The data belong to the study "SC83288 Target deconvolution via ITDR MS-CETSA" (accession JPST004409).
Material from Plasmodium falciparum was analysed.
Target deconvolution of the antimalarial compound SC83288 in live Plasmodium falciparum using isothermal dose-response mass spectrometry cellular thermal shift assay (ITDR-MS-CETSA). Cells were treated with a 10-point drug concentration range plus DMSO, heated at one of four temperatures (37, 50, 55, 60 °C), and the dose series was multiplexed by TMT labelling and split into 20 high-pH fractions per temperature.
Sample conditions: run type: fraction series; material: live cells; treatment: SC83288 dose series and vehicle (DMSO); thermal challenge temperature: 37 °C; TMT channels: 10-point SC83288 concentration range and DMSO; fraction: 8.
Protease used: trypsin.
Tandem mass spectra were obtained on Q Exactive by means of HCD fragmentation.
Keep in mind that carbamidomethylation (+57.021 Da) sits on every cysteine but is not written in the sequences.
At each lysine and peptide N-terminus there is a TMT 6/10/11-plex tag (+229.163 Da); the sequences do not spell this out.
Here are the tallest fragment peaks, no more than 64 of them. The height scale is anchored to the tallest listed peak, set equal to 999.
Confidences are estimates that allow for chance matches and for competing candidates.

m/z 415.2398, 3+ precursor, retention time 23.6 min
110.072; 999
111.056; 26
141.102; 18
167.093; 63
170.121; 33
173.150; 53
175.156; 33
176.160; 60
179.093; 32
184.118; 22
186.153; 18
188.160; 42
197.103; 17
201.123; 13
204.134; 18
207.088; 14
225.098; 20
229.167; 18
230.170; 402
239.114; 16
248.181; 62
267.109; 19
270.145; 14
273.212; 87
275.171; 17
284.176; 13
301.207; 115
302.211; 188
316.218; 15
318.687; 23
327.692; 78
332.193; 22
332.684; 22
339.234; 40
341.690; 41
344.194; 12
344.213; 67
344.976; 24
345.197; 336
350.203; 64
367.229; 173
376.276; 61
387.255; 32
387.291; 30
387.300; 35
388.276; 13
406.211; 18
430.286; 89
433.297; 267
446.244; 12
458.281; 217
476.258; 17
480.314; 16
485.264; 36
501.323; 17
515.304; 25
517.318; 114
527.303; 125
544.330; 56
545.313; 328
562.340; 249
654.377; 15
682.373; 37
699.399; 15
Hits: {"HLSDEGK": "98%"}
PTMs: only the fixed ones
Chemical formula: C48[13C]8H92N12[15N]2O17
Precursor error: +0.1 ppm
Backbone bonds with an ion: 6 of 6
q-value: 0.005
From protein: phenylalanine--tRNA ligase (PF3D7_0109800, Q8I246)
Position in protein: 115-121
Organism: Plasmodium falciparum
Termini: one end was not made by the enzyme
Order not fixed by the main ion series: none
Peak assignments: 110.072 = immonium H; 184.118 = b1++; 201.123 = internal-LS; 230.170 = cleaved tag; 275.171 = b3-H2O++; 284.176 = b3++; 332.684 = b4-H2O++; 339.234 = a1; 341.690 = b4++; 367.229 = b1; 376.276 = y1; 406.211 = b5++; 433.297 = y2; 480.314 = b2; 544.330 = y3-H2O; 545.313 = y3-NH3; 562.340 = y3; 654.377 = a4; 682.373 = b4